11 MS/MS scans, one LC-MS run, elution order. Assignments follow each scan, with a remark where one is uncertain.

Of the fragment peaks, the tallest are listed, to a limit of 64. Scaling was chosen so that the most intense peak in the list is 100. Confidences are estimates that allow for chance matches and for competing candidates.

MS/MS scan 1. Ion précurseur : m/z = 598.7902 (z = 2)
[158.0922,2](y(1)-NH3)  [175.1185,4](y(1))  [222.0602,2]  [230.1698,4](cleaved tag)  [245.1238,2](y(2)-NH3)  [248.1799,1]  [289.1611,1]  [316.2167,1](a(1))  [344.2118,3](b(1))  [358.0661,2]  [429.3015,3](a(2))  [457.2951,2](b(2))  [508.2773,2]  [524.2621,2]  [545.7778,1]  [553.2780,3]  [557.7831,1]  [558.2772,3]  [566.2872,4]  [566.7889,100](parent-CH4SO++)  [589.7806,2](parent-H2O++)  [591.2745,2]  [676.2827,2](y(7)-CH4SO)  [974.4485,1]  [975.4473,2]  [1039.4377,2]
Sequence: (tmt)-NIGM(ox)GC(cam)GSR, 90%
Precursor mass error: +1.5 ppm | Backbone bonds with an ion: 3 of 8 | Species: Oceanidesulfovibrio marinus

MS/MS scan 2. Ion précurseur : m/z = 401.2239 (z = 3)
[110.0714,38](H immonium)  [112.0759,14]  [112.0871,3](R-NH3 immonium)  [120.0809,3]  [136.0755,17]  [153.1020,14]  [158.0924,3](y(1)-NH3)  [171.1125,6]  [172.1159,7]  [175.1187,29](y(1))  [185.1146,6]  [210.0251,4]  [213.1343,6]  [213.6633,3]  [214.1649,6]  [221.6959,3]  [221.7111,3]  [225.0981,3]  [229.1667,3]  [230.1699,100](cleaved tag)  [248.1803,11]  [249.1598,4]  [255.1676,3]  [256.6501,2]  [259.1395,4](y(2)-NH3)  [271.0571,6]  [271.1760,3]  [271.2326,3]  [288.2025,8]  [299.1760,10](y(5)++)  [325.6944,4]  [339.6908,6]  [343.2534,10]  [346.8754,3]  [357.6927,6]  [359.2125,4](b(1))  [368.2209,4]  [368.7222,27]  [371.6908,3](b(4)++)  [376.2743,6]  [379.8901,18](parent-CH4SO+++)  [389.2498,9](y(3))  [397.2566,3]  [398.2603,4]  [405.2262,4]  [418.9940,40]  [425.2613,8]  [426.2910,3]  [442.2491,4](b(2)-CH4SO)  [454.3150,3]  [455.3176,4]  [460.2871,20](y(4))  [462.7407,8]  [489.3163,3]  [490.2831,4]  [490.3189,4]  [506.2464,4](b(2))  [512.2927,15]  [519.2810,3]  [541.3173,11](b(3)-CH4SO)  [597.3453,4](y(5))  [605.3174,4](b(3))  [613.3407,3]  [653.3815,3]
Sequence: (tmt)-EM(ox)VHALTR, 99%
Precursor mass error: +0.9 ppm | Backbone bonds with an ion: 6 of 7 | Species: Oceanidesulfovibrio marinus

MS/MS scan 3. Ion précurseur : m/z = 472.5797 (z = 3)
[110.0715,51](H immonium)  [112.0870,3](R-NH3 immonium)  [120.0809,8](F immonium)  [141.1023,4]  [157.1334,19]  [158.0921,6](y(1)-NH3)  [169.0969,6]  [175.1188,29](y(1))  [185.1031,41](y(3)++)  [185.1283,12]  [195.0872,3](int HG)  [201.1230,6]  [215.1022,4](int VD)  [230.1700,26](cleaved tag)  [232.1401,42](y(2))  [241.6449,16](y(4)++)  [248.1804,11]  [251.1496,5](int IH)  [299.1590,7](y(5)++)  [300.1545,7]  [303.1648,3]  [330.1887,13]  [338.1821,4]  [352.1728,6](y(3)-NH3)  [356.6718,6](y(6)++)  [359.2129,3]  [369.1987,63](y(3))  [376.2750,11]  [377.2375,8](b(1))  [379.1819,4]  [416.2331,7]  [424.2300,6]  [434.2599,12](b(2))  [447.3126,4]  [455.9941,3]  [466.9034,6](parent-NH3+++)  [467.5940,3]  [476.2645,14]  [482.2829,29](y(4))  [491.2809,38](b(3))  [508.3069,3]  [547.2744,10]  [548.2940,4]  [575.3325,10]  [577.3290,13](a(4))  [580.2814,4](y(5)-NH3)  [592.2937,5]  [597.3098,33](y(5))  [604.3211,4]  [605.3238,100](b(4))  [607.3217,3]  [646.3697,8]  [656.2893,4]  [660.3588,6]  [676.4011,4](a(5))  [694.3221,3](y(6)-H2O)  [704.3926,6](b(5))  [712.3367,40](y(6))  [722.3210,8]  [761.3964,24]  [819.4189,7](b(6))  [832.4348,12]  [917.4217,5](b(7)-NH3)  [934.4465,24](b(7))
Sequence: (tmt)-FGGNVDDIHGR, 99%
Precursor mass error: +1.2 ppm | Backbone bonds with an ion: 10 of 10 | Species: Oceanidesulfovibrio marinus

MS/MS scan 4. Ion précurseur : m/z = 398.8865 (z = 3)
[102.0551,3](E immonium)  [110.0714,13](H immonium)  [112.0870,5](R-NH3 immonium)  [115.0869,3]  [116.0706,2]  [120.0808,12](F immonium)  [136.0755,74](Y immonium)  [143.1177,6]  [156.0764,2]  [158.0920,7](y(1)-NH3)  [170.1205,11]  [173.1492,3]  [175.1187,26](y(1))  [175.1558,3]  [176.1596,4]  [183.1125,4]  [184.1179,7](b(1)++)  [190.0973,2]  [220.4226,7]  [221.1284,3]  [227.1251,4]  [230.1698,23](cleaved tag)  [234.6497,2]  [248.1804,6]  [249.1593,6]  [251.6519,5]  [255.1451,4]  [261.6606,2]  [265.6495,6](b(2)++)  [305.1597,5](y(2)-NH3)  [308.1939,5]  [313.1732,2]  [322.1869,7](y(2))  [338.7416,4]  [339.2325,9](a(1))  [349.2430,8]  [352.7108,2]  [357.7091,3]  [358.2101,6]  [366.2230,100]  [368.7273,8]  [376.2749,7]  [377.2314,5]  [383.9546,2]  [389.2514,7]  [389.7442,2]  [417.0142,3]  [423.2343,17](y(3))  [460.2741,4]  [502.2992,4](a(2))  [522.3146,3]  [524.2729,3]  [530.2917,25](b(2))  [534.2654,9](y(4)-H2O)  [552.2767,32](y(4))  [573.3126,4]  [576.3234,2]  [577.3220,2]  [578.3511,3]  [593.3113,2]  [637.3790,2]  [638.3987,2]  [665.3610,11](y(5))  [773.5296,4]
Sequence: (tmt)-HYLETFR, 99%
Precursor mass error: -1.6 ppm | Backbone bonds with an ion: 6 of 6 | Species: Oceanidesulfovibrio marinus

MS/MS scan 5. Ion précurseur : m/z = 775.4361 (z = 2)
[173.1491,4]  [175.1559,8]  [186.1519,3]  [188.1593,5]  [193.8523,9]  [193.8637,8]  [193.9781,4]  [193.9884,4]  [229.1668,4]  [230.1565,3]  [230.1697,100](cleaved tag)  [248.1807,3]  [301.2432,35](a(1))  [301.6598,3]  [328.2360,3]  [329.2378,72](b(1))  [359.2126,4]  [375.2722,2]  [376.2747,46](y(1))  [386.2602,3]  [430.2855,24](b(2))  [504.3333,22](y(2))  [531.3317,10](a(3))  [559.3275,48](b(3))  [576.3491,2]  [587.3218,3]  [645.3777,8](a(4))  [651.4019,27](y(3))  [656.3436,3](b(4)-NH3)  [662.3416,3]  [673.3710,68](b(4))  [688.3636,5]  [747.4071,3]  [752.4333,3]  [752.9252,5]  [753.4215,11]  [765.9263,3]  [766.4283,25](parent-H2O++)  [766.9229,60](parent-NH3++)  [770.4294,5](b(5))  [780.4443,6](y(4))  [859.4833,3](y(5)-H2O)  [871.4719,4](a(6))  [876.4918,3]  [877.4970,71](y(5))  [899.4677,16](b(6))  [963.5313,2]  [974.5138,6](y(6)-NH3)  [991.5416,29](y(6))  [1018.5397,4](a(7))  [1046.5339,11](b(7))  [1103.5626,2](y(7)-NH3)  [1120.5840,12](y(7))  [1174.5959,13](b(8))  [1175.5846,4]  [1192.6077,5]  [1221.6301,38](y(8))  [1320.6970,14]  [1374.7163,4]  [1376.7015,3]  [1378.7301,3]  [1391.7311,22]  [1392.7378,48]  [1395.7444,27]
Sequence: (tmt)-VTENPEFQK(tmt), 99%
Precursor mass error: +1.5 ppm | Backbone bonds with an ion: 8 of 8 | Species: Oceanidesulfovibrio marinus

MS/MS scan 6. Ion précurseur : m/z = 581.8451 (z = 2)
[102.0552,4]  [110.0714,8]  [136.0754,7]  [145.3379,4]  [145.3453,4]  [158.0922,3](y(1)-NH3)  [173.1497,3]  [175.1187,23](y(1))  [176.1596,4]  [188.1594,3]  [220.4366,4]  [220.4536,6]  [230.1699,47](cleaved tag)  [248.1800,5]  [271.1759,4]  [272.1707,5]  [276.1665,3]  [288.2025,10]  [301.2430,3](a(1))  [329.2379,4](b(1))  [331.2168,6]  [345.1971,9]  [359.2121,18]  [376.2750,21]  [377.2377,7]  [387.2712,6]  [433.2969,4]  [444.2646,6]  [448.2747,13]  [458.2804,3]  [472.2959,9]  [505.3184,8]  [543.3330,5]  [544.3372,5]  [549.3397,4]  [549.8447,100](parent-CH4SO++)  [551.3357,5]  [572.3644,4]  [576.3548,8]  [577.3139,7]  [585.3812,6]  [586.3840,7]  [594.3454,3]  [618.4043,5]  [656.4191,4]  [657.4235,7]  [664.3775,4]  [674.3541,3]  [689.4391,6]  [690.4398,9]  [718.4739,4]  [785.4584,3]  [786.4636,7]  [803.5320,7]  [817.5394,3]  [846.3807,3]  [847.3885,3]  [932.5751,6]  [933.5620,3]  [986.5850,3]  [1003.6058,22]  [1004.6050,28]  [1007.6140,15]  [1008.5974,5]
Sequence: (tmt)-VSVIGVGM(ox)R, 55%

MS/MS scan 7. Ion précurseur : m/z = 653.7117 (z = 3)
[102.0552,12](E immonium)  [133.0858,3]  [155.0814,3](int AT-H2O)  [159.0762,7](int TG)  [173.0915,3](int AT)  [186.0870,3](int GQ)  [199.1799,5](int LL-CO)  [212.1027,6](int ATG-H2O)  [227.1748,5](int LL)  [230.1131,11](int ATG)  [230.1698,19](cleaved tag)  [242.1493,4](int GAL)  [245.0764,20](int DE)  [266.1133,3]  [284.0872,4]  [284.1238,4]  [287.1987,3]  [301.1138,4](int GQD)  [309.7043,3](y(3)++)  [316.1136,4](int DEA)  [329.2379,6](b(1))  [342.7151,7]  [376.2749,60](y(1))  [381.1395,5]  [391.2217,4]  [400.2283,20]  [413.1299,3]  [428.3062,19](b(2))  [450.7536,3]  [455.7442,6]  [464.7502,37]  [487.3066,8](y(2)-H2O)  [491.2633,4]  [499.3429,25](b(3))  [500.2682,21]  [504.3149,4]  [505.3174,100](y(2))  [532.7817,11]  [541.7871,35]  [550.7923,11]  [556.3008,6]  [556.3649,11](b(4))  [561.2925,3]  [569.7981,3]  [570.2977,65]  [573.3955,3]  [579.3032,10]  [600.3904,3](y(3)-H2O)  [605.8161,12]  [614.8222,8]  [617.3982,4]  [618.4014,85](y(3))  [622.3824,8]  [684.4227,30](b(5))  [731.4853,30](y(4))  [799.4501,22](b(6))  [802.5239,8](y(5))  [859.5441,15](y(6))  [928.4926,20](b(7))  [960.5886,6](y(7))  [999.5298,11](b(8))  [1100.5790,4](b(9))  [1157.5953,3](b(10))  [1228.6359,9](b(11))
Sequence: (tmt)-VVAGQDEATGALLEK(tmt), 99%
Precursor mass error: +2.2 ppm | Backbone bonds with an ion: 14 of 14 | Species: Oceanidesulfovibrio marinus

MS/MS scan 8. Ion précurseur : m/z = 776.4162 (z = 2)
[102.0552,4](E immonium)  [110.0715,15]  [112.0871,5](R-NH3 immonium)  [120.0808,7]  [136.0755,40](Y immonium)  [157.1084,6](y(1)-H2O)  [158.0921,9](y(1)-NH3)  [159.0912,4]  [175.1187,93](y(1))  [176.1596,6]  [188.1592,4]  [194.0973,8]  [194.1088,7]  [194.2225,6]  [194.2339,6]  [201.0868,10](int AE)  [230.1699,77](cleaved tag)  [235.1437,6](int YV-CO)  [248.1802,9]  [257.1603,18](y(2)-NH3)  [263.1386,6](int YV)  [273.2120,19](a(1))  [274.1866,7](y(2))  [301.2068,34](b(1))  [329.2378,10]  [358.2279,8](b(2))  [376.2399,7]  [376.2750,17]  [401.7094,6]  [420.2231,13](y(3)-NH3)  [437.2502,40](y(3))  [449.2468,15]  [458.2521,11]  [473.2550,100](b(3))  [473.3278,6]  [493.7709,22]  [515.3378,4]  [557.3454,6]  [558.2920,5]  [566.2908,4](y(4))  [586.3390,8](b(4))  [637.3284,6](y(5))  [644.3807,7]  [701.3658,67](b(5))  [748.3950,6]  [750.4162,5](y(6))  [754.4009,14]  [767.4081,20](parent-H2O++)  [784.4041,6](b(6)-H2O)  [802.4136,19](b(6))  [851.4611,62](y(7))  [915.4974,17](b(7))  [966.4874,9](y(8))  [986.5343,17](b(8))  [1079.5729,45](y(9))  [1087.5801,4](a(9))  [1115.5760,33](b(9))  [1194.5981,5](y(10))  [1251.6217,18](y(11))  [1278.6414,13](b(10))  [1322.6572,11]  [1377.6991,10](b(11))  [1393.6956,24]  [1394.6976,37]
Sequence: (tmt)-AGDLDTLAEYVR, 99%
Precursor mass error: +2.3 ppm | Backbone bonds with an ion: 11 of 11

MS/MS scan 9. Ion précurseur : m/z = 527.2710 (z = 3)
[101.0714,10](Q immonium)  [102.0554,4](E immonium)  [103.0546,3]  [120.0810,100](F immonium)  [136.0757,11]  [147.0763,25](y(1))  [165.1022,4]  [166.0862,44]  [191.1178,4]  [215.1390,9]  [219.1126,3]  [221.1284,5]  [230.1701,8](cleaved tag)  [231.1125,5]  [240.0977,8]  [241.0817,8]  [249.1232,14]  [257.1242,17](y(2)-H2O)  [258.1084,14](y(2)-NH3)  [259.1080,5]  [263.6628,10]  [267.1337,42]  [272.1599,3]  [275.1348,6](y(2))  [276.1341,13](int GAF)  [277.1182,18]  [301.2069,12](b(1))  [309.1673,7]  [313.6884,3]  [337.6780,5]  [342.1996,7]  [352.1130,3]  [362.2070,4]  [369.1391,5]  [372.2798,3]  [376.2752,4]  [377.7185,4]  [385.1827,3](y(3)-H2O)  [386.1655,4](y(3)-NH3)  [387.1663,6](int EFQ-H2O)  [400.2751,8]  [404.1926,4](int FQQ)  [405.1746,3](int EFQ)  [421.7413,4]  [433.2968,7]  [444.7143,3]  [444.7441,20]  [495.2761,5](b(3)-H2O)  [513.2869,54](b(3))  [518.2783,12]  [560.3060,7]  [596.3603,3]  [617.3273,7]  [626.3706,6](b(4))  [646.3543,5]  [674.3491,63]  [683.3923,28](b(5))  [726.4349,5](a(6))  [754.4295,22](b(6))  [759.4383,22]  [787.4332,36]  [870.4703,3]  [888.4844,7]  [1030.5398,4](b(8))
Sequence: (tmt)-APDIGAFEFQQQ, 99%
Precursor mass error: +1.9 ppm | Backbone bonds with an ion: 8 of 11

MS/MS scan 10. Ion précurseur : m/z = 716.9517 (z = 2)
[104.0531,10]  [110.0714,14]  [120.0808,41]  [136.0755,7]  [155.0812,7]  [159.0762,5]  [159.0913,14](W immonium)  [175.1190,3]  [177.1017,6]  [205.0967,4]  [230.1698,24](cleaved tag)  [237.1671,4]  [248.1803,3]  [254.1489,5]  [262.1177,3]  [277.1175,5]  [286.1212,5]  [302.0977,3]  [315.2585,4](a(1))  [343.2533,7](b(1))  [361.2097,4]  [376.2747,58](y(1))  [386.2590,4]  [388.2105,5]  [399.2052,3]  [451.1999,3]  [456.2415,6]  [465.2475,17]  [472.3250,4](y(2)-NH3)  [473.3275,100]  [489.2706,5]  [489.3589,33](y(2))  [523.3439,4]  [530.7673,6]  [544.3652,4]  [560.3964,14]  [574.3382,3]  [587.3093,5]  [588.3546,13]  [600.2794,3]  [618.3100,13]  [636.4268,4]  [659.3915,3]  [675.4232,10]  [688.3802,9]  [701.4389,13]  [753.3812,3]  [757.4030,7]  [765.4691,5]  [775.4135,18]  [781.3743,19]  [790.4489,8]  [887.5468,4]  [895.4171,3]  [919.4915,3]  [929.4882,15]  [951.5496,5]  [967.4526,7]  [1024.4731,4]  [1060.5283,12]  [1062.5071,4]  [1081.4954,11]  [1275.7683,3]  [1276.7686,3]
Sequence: (tmt)-INTVTWLK(tmt), 85%
Precursor mass error: +2.3 ppm | Backbone bonds with an ion: 3 of 7

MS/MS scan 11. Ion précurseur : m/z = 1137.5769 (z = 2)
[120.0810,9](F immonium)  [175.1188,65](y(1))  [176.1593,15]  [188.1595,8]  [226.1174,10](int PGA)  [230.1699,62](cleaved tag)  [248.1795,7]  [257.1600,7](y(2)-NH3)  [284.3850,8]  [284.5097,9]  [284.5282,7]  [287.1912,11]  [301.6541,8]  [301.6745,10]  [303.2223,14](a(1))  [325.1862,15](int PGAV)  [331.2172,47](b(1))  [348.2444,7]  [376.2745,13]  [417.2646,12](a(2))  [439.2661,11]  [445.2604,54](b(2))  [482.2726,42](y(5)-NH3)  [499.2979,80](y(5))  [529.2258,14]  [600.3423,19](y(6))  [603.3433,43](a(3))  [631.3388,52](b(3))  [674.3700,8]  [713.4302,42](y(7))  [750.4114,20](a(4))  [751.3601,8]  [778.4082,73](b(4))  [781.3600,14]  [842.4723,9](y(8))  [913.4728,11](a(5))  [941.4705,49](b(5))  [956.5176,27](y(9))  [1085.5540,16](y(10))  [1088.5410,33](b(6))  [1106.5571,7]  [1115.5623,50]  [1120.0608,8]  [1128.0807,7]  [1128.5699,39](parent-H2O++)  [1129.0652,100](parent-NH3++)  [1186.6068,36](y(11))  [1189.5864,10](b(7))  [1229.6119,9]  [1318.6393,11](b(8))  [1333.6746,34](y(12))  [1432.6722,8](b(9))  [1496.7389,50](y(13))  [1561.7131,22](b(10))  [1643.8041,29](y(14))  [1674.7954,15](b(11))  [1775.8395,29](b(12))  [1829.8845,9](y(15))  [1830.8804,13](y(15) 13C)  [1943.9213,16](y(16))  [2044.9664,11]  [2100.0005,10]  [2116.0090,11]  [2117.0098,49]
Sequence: (tmt)-TNWFYFTENELTPGAVR, 99%
Precursor mass error: +3.2 ppm | Backbone bonds with an ion: 13 of 16

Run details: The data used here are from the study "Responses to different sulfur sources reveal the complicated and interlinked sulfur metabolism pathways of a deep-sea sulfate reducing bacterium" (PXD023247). The biological source of the sample is Oceanidesulfovibrio marinus. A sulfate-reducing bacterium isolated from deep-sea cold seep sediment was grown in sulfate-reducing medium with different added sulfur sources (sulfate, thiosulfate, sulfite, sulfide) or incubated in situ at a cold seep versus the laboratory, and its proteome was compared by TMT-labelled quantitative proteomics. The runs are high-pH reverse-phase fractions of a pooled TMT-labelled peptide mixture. Sample details: run type: fraction series; strain: CS1; material: cells. The digestion used trypsin. Data were collected with HCD fragmentation on Q Exactive Plus.